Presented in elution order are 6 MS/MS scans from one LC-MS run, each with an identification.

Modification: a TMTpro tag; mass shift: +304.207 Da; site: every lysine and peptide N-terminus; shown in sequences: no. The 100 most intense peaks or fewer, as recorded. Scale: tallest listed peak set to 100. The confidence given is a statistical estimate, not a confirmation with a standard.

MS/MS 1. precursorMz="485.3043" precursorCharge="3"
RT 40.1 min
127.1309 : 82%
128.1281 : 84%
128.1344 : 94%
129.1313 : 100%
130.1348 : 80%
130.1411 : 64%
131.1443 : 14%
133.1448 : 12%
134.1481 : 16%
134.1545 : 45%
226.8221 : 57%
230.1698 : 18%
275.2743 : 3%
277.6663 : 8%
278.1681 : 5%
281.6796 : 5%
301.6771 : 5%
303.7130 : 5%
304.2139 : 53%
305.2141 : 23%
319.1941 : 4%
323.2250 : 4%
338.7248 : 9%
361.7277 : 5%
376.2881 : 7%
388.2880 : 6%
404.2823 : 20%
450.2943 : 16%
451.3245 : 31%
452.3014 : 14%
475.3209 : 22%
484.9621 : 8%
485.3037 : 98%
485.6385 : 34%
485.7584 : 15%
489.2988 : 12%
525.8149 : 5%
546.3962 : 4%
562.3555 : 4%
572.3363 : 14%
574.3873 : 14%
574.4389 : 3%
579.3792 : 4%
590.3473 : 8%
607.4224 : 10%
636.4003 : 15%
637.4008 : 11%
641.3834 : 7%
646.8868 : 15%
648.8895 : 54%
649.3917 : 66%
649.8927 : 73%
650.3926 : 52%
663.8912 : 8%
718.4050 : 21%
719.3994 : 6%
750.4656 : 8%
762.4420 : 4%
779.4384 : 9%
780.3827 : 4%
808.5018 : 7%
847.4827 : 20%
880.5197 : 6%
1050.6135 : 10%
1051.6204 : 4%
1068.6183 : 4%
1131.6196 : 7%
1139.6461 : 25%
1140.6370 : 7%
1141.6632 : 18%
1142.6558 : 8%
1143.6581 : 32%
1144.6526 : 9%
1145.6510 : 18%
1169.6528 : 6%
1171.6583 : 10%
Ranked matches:
1) VAVTGN(deam)KR	98%
Chemical formula: C51[13C]14H114N14[15N]4O18
Fragment annotation: 127.1309: reporter, 128.1281: reporter, 128.1344: reporter, 129.1313: reporter, 130.1348: reporter, 130.1411: reporter, 131.1443: reporter, 133.1448: reporter, 134.1481: reporter, 134.1545: reporter, 304.2139: y2++, 305.2141: cleaved tag, 361.7277: y3++, 376.2881: a1+, 404.2823: b1+, 475.3209: b2+, 485.3037: precursor+++, 485.6385: precursor+++ 13C, 525.8149: y7++, 546.3962: a3+, 574.3873: b3+, 607.4224: y2+, 762.4420: y4-NH3+, 847.4827: b6+, 880.5197: y5+, 1050.6135: y7+, 1051.6204: y7+ 13C

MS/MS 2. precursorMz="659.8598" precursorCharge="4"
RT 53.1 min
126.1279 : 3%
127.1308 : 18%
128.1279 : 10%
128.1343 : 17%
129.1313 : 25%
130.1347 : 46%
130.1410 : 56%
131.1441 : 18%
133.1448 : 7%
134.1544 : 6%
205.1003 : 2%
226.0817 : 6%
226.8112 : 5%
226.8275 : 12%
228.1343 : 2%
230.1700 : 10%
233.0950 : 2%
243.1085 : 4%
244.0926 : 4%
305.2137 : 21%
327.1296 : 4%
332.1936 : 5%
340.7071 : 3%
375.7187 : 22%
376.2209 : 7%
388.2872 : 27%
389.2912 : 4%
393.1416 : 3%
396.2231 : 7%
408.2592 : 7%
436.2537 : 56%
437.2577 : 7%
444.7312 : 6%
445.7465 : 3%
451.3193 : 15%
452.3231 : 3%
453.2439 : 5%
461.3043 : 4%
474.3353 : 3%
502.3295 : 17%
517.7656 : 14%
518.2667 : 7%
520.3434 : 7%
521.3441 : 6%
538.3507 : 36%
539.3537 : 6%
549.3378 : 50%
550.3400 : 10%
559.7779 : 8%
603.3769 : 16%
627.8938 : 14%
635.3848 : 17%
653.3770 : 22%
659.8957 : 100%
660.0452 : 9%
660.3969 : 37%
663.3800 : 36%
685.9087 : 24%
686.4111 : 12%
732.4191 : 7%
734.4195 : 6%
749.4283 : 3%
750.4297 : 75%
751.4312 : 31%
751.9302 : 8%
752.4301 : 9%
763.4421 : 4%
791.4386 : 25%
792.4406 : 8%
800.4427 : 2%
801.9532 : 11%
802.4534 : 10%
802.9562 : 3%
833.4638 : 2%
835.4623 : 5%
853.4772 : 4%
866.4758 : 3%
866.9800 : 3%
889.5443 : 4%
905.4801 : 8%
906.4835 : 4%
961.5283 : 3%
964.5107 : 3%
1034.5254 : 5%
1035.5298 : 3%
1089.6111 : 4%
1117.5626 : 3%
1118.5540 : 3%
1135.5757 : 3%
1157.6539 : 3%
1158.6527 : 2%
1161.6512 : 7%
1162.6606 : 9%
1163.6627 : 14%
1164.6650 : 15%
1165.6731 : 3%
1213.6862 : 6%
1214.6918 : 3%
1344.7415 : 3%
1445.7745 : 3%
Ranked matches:
1) MINQNETMTSKPN(deam)SK	99%
Chemical formula: C93[13C]21H193N23[15N]6O36S2 | Organism: Bdellovibrio bacteriovorus
Fragment annotation: 126.1279: reporter, 127.1308: reporter, 128.1279: reporter, 128.1343: reporter, 129.1313: reporter, 130.1347: reporter, 130.1410: reporter, 131.1441: reporter, 133.1448: reporter, 134.1544: reporter, 205.1003: int. TM-CO, 226.0817: int. NE-H2O, 228.1343: int. IN, 233.0950: int. TM, 243.1085: int. NQ, 244.0926: int. NE, 305.2137: cleaved tag, 375.7187: y4++, 376.2209: y4++ 13C, 408.2592: a1+, 436.2537: b1+, 437.2577: b1+ 13C, 451.3193: y1+, 452.3231: y1+ 13C, 520.3434: y2-H2O+, 538.3507: y2+, 539.3537: y2+ 13C, 549.3378: b2+, 550.3400: b2+ 13C, 635.3848: y6++, 653.3770: y3+, 663.3800: b3+, 685.9087: y7++, 686.4111: y7++ 13C, 732.4191: y4-H2O+, 750.4297: y4+, 751.4312: y4+ 13C, 752.4301: int. MTSK, 763.4421: a4+, 791.4386: b4+, 792.4406: b4+ 13C, 801.9532: y9++, 802.4534: y9++ 13C, 802.9562: y9++ 13C2, 866.4758: y10++, 866.9800: y10++ 13C, 905.4801: b5+, 906.4835: b5+ 13C, 1034.5254: b6+, 1035.5298: b6+ 13C, 1117.5626: b7-H2O+, 1118.5540: b7-NH3+, 1135.5757: b7+

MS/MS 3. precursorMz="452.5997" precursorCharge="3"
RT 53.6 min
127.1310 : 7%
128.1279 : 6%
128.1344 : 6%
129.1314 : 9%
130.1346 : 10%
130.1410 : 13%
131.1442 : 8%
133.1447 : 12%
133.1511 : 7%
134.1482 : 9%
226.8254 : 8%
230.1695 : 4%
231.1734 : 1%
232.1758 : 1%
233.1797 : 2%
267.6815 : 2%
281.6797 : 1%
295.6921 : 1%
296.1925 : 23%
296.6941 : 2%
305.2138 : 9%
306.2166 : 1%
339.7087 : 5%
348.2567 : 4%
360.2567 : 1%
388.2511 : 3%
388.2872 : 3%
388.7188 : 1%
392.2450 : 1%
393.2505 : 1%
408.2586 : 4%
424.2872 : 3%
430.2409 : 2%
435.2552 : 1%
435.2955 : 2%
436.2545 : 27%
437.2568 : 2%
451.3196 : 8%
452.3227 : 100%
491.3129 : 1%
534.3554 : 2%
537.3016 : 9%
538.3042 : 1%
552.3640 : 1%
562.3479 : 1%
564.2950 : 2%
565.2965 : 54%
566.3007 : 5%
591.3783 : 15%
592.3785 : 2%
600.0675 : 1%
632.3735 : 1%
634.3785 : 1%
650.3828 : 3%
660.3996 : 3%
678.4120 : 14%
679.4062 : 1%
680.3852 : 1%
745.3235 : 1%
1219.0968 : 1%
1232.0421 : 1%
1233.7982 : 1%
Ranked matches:
1) MELSGT(-h2o)K	85%
Chemical formula: C47[13C]14H104N10[15N]4O17S | Organism: Bdellovibrio bacteriovorus
Fragment annotation: 127.1310: reporter, 128.1279: reporter, 128.1344: reporter, 129.1314: reporter, 130.1346: reporter, 130.1410: reporter, 131.1442: reporter, 133.1447: reporter, 133.1511: reporter, 134.1482: reporter, 267.6815: y2++, 296.1925: y3++, 296.6941: y3++ 13C, 305.2138: cleaved tag, 306.2166: cleaved tag 13C, 339.7087: y4++, 408.2586: a1+, 436.2545: b1+, 437.2568: b1+ 13C, 534.3554: y2+, 537.3016: a2+, 538.3042: a2+ 13C, 565.2965: b2+, 566.3007: b2+ 13C, 591.3783: y3+, 592.3785: y3+ 13C, 650.3828: a3+, 660.3996: y4-H2O+, 678.4120: y4+

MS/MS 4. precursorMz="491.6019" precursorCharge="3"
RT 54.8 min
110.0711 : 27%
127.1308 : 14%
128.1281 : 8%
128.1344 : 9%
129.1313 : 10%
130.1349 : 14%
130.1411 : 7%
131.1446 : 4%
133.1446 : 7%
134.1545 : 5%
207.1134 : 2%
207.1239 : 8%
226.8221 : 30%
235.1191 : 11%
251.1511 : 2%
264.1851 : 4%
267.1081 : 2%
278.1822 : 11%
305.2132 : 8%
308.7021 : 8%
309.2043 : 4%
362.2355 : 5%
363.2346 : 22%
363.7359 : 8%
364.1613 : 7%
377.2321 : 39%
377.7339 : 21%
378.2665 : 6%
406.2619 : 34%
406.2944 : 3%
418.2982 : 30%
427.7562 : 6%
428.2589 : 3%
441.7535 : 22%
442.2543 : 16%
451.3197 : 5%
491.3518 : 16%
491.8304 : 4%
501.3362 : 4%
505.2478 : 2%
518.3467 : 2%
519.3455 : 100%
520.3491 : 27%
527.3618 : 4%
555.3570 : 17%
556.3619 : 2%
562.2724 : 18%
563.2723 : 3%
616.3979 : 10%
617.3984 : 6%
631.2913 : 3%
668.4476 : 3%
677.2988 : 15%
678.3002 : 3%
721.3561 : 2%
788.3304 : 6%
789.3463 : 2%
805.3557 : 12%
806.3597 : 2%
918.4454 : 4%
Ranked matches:
1) LHLQN(deam)GGSWR	99%
Chemical formula: C59[13C]7H102N18[15N]2O18
Fragment annotation: 110.0711: immonium H, 127.1308: reporter, 128.1281: reporter, 128.1344: reporter, 129.1313: reporter, 130.1349: reporter, 130.1411: reporter, 131.1446: reporter, 133.1446: reporter, 134.1545: reporter, 278.1822: b2++, 305.2132: cleaved tag, 418.2982: b1+, 505.2478: y4+, 527.3618: a2+, 555.3570: b2+, 556.3619: b2+ 13C, 562.2724: y5+, 563.2723: y5+ 13C, 668.4476: b3+, 677.2988: y6+, 678.3002: y6+ 13C, 788.3304: y7-NH3+, 805.3557: y7+, 806.3597: y7+ 13C, 918.4454: y8+

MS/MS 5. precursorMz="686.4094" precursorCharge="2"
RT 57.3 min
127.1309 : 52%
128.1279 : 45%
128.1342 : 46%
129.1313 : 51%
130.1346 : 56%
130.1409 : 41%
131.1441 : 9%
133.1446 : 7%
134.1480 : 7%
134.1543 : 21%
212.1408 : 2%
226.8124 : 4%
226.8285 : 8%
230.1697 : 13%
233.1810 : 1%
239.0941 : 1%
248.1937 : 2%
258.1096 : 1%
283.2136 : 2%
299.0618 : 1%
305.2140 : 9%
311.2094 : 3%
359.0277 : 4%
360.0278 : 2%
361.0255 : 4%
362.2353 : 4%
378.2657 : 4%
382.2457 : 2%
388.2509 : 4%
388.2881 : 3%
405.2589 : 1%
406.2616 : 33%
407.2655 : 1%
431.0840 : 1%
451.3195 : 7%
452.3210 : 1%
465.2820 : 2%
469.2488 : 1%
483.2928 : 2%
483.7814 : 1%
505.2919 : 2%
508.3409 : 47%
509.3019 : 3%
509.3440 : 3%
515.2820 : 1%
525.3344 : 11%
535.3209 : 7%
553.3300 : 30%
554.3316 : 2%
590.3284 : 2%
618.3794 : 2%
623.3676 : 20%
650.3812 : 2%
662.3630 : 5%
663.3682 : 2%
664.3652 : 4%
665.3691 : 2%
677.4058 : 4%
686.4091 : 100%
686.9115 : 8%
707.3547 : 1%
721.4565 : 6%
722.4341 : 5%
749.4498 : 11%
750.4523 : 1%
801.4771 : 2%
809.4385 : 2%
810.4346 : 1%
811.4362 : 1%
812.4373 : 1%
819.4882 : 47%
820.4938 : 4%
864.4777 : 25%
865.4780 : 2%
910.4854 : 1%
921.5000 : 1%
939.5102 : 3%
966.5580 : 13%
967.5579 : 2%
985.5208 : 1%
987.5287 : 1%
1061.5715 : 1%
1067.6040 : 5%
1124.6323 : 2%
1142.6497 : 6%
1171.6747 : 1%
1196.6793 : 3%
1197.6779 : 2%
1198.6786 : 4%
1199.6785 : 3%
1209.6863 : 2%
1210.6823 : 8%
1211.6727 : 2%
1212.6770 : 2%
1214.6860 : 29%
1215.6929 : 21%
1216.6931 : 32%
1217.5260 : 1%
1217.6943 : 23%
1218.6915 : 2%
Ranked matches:
1) TFPVN(deam)GK	99%
Chemical formula: C51[13C]14H104N10[15N]4O17 | Organism: Bdellovibrio bacteriovorus
Fragment annotation: 127.1309: reporter, 128.1279: reporter, 128.1342: reporter, 129.1313: reporter, 130.1346: reporter, 130.1409: reporter, 131.1441: reporter, 133.1446: reporter, 134.1480: reporter, 134.1543: reporter, 305.2140: cleaved tag, 378.2657: a1+, 406.2616: b1+, 407.2655: b1+ 13C, 451.3195: y1+, 452.3210: y1+ 13C, 483.7814: y6++, 508.3409: y2+, 509.3440: y2+ 13C, 525.3344: a2+, 535.3209: b2-H2O+, 553.3300: b2+, 554.3316: b2+ 13C, 623.3676: y3+, 650.3812: b3+, 677.4058: precursor-H2O++, 686.4091: precursor++, 686.9115: precursor++ 13C, 721.4565: a4+, 722.4341: y4+, 749.4498: b4+, 750.4523: b4+ 13C, 819.4882: y5+, 820.4938: y5+ 13C, 864.4777: b5+, 865.4780: b5+ 13C, 921.5000: b6+, 966.5580: y6+, 967.5579: y6+ 13C

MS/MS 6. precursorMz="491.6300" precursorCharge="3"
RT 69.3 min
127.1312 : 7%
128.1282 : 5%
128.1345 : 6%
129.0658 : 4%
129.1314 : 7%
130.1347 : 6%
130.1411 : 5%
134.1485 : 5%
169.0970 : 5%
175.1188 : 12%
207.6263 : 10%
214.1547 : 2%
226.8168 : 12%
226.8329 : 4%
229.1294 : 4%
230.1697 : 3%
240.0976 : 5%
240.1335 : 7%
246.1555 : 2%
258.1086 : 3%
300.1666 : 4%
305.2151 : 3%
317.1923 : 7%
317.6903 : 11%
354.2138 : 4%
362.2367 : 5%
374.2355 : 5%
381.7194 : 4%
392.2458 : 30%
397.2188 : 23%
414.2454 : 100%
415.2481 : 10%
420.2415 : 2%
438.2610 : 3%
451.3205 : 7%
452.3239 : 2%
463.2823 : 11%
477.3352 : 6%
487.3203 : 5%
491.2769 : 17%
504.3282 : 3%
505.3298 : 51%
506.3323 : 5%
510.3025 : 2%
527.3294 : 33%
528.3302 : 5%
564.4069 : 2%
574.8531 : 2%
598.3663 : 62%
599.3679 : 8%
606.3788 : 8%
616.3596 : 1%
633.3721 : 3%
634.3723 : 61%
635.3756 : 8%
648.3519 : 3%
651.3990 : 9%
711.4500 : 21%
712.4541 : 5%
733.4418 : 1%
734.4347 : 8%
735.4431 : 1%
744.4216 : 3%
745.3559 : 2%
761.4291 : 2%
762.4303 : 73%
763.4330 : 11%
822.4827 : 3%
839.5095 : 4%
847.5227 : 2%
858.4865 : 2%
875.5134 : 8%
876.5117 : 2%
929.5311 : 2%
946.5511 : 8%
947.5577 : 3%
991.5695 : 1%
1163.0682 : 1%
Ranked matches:
1) SLEQLAIPAAR	99%
Chemical formula: C59[13C]7H114N16[15N]2O19 | Organism: Bdellovibrio bacteriovorus
Fragment annotation: 127.1312: reporter, 128.1282: reporter, 128.1345: reporter, 129.1314: reporter, 130.1347: reporter, 130.1411: reporter, 134.1485: reporter, 169.0970: int. PA, 175.1188: y1+, 207.6263: y4++, 229.1294: y2-NH3+, 240.0976: int. EQ-H2O, 240.1335: int. PAA, 246.1555: y2+, 258.1086: int. EQ, 300.1666: y3-NH3+, 305.2151: cleaved tag, 317.1923: y3+, 392.2458: b1+, 397.2188: y4-NH3+, 414.2454: y4+, 415.2481: y4+ 13C, 477.3352: a2+, 487.3203: b2-H2O+, 505.3298: b2+, 506.3323: b2+ 13C, 510.3025: y5-NH3+, 527.3294: y5+, 528.3302: y5+ 13C, 598.3663: y6+, 599.3679: y6+ 13C, 606.3788: a3+, 616.3596: b3-H2O+, 634.3723: b3+, 635.3756: b3+ 13C, 711.4500: y7+, 712.4541: y7+ 13C, 734.4347: a4+, 735.4431: a4+ 13C, 744.4216: b4-H2O+, 762.4303: b4+, 763.4330: b4+ 13C, 822.4827: y8-NH3+, 839.5095: y8+, 847.5227: a5+, 858.4865: b5-NH3+, 875.5134: b5+, 876.5117: b5+ 13C, 929.5311: b6-NH3+, 946.5511: b6+, 947.5577: b6+ 13C

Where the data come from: Proteins were subjected to digestion with trypsin. Instrument = Orbitrap Fusion Lumos.